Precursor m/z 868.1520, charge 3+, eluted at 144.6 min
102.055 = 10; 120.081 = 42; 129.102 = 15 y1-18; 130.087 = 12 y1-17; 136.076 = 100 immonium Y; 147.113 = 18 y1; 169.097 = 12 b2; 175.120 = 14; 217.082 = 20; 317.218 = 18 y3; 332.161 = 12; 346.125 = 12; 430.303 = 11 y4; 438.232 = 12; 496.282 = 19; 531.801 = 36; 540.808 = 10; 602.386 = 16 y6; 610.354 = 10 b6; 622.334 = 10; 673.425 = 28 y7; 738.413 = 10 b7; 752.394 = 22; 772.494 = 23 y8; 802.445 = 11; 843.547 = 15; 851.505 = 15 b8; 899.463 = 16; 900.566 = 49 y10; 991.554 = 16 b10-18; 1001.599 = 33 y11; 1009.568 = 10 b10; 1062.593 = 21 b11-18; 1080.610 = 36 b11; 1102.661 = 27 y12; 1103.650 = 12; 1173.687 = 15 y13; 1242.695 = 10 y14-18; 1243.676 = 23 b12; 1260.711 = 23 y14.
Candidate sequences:
  APITVQQLGTAYVSATTGAVATALGLK, confident, 98%
PTMs: none; Formula: C116H196N30O37; Mass error: -1.4 ppm; Explained intensity: 67%; Bonds covered: 18 of 26; Protein match: Sideroflexin-3 (Sfxn3, Q91V61); Protein positions: 139-165; Observed mass: 2601.434 Da

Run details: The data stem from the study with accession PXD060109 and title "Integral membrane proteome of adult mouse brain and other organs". This one is from Mus musculus. Proteolysis was carried out with trypsin.